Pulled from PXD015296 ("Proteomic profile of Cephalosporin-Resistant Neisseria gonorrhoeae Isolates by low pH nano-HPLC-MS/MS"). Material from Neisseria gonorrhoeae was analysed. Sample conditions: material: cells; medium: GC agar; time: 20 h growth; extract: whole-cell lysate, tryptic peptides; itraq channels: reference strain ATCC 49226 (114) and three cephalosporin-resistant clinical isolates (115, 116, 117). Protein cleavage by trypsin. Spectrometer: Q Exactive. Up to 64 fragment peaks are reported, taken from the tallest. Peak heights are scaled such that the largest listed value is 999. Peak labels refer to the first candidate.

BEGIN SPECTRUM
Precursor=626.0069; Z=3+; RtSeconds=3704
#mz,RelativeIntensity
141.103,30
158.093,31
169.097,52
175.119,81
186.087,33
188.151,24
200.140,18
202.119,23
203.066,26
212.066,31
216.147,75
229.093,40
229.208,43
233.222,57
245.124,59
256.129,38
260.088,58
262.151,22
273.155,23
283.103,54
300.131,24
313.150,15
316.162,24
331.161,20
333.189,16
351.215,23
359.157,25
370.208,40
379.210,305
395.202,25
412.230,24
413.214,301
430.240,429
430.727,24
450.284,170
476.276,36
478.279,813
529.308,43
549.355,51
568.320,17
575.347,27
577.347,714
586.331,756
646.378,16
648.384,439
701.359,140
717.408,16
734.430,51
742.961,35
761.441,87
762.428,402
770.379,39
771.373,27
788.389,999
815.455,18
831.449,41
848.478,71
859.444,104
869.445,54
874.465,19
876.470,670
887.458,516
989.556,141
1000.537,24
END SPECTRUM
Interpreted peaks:
141.103 → internal PA-CO
158.093 → y1-NH3
169.097 → internal PA
175.119 → y1
186.087 → internal AN
188.151 → a1
203.066 → internal SN(deam)
216.147 → b1
229.093 → internal NN
245.124 → y2-NH3
256.129 → internal PAS
260.088 → internal SN(deam)G
262.151 → y2
300.131 → internal ANN
316.162 → y3-NH3
333.189 → y3
351.215 → a2
359.157 → internal VSN(deam)G
379.210 → b2
412.230 → y4-H2O
413.214 → y4-NH3
430.240 → y4
450.284 → a3
478.279 → b3
529.308 → y5
549.355 → a4
568.320 → y6-H2O
577.347 → b4
586.331 → y6
648.384 → b5
701.359 → y7
734.430 → a6
762.428 → b6
770.379 → y8-H2O
788.389 → y8
848.478 → a7
859.444 → b7-NH3
869.445 → y9-H2O
876.470 → b7
887.458 → y9
989.556 → b8
1000.537 → y10
Peptide matches:
#1 (itraq4)-AYVVANNLVSN(deam)GVPASR (0.99)
Modified residues: an iTRAQ 4-plex tag on the N-terminus and deamidation on N11; Monoisotopic mass: 1874.9972 Da; Matched intensity: 92%; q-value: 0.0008; Source protein: Outer membrane protein P.III (P07050); Residues: 152-168; Measured neutral mass: 1874.999 Da; Order not shown by the fragments: none